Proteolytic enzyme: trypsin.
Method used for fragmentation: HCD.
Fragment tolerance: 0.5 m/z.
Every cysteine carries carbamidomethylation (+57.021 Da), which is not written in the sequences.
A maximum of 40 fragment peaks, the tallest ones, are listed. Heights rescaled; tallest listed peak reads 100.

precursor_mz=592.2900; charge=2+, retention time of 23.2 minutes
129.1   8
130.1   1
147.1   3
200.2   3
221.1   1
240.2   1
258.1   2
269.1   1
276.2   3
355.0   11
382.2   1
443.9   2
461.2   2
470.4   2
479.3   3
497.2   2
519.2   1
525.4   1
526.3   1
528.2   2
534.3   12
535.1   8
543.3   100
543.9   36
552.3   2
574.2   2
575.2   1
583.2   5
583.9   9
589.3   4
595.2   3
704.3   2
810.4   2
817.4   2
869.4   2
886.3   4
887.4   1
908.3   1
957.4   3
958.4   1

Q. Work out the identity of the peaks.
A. 129.1 [y1-H2O]; 147.1 [y1]; 200.2 [b2]; 269.1 [b3-H3PO4]; 276.2 [y2]; 382.2 [b4-H3PO4]; 461.2 [y4]; 479.3 [y9-H3PO4^2]; 497.2 [b5-H3PO4]; 543.3 [precursor-H3PO4^2]; 583.2 [precursor-H2O^2]; 589.3 [y5]; 595.2 [b5]; 810.4 [b8-H3PO4]; 817.4 [y7]; 886.3 [y8-H3PO4]; 887.4 [y8-H3PO4 M+1]; 957.4 [y9-H3PO4]; 958.4 [y9-H3PO4 M+1]

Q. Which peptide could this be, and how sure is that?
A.
1. KAS[Phospho]LDQGKEK, probability 99%

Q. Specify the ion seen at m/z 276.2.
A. At m/z 276.2 the ion is y2, which denotes the last 2 residues (EK), charge 1+.

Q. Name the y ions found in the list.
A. y1, y2, y4, y5 and y7.

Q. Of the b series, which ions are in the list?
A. b2 and b5.

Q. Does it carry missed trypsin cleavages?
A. The missed-cleavage count is 2, with no cut after K1 and K8.